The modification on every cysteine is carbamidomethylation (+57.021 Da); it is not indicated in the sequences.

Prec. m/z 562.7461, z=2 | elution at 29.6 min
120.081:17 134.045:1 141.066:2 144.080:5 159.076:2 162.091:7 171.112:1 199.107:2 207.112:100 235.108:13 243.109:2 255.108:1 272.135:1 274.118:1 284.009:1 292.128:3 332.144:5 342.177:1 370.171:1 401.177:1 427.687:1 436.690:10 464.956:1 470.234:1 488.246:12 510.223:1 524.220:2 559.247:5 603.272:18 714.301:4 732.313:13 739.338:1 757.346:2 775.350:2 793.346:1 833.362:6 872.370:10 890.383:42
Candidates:
* SFGTEDRPTD: very strong, 99%
Modified residues: none; Formula: C46H69N13O20; Precursor mass error: -0.5 ppm; Matched intensity: 75%; Measured neutral mass: 1123.478 Da; Residues whose order the peaks leave open: S1-F2, P8-T9
Assigned peaks: y1 +D 134.045, y3 +PT 332.144, y4 +R 488.246, y5 +D 603.272, y6 +E 732.313, y7 +T 833.362, b2 +SF 235.108, b3 +G 292.128, b7 793.346, y4-H2O 470.234, y6-H2O 714.301, y8-H2O 872.370, y8-H2O++ 436.690, y9-H2O++ 510.223, b3-H2O 274.118, a2 207.112, int(GT-H2O) 141.066, int(GT) 159.076, int(PT-CO) 171.112, int(PT) 199.107, int(DR) 272.135, int(EDR) 401.177, imm. F 120.081

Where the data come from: Organism of origin: Homo sapiens. Fragmentation method: HCD.